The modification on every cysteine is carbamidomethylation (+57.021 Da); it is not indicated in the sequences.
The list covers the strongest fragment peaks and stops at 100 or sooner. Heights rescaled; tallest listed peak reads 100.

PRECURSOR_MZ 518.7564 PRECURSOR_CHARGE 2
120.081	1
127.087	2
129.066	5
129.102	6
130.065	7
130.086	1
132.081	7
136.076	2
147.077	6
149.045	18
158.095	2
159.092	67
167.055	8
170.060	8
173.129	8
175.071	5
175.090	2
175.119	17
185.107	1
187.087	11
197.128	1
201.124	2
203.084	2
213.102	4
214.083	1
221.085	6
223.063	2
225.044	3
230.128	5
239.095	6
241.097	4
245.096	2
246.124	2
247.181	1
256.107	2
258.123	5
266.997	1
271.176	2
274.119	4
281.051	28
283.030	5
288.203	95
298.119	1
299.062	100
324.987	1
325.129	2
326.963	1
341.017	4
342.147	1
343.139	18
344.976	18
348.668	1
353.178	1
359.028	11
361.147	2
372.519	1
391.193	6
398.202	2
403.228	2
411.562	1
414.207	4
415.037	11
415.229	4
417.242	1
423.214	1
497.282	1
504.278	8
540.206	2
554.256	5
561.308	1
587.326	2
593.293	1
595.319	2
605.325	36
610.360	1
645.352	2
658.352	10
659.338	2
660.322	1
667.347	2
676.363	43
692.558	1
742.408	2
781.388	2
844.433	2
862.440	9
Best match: SSWATTDIR
Posterior probability: 99%
Also possible: n/a
Modified residues: none | Calculated mass: 1035.4985 Da | Precursor mass error: -0.3 ppm | Intensity explained: 49% | Backbone bonds with an ion: 7 of 8 | Protein: Glycogenin-1 (GYG1, P46976) | Location: 172-180 | Species: Homo sapiens | Measured neutral mass: 1035.498 Da | Order not fixed by the main ion series: none
Assigned peaks: 147.08 a2 | 158.10 y1-NH3 | 159.09 W immonium | 175.07 b2 | 175.12 y1 | 230.13 internal WA-CO | 246.12 internal SW-CO | 256.11 internal SW-H2O | 258.12 internal WA | 271.18 y2-NH3 | 274.12 internal SW | 288.20 y2 | 343.14 b3-H2O | 361.15 b3 | 403.23 y3 | 423.21 y7-NH3 2+ | 504.28 y4 | 605.33 y5 | 658.35 y6-H2O | 659.34 y6-NH3 | 676.36 y6 | 844.43 y7-H2O | 862.44 y7

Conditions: The sample is from Homo sapiens. Dissociation method: HCD.